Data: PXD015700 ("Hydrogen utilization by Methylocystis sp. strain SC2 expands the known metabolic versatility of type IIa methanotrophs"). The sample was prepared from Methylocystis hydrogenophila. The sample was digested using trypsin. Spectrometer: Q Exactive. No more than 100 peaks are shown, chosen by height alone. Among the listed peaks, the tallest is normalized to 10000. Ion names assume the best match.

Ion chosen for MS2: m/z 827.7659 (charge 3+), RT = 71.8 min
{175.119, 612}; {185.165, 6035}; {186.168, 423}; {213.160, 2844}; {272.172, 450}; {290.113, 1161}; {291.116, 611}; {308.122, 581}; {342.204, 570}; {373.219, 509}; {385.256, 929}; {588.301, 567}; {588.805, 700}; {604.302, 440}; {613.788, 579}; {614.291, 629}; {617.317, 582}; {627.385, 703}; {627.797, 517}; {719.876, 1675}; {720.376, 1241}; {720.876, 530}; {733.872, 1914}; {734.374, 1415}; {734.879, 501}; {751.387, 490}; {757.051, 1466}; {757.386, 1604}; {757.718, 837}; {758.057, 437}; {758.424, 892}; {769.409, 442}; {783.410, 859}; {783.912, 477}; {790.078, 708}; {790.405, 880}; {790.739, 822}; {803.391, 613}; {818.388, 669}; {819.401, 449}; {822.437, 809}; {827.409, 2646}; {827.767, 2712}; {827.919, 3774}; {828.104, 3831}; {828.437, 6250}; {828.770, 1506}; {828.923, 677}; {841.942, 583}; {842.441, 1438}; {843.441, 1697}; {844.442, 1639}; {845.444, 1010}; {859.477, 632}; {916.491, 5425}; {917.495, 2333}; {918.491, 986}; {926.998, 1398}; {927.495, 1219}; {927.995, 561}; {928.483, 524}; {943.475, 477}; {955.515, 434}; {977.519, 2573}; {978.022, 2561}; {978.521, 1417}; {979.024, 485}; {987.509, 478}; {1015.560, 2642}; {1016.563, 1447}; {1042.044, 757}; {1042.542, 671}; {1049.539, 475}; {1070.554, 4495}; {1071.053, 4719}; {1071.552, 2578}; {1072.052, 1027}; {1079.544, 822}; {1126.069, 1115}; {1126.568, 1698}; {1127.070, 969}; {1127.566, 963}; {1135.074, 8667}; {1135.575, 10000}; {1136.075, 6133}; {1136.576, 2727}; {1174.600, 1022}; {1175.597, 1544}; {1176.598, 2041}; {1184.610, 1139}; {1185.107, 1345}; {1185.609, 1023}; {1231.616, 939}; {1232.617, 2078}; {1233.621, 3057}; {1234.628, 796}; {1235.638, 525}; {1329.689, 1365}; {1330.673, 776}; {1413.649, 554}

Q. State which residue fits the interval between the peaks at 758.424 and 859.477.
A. Difference 101.053, in line with threonine (T) (residue mass 101.048).

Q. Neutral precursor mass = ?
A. Subtract 1.00728 from the m/z and multiply the result by 3: 2480.276 Da.

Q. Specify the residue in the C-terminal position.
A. Arginine (R).

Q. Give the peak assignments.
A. y1 (175.12), a2 (185.17), a2+i (186.17), b2 (213.16), y2 (272.17), b3 (342.20), y3 (385.26), y5 (627.39), b13(2+) (733.87), b13(2+)+i (734.37), b13(2+)+2i (734.88), y20(3+) (757.05), y20(3+)+i (757.39), y20(3+)+2i (757.72), y20(3+)+3i (758.06), y6 (758.42), b14(2+) (783.41), b14(2+)+i (783.91), y21(3+) (790.08), p(3+) (827.77), p(3+)+i (828.10), p(3+)+2i (828.44), p(3+)+3i (828.77), y14(2+) (841.94), y7-NH3 (842.44), y7 (859.48), y8 (916.49), y8+i (917.50), y8+2i (918.49), y16(2+) (927.00), y16(2+)+i (927.50), y16(2+)+2i (928.00), b9 (955.52), y17(2+) (977.52), y17(2+)+i (978.02), y17(2+)+2i (978.52), y17(2+)+3i (979.02), y9 (1015.56), y9+i (1016.56), y18(2+) (1042.04), y18(2+)+i (1042.54), y19(2+) (1070.55), y19(2+)+i (1071.05), y19(2+)+2i (1071.55), y19(2+)+3i (1072.05), y20-H2O(2+) (1126.07), y20-NH3(2+) (1126.57), y20-NH3(2+)+i (1127.07), y20-NH3(2+)+2i (1127.57), y20(2+) (1135.07), y20(2+)+i (1135.58), y20(2+)+2i (1136.08), y20(2+)+3i (1136.58), y21-H2O(2+) (1175.60), y21(2+) (1184.61), y21(2+)+i (1185.11), y21(2+)+2i (1185.61), b12 (1329.69)

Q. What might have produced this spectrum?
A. LVEGETGIRPNYHVGTMIELPR
Match confidence: very strong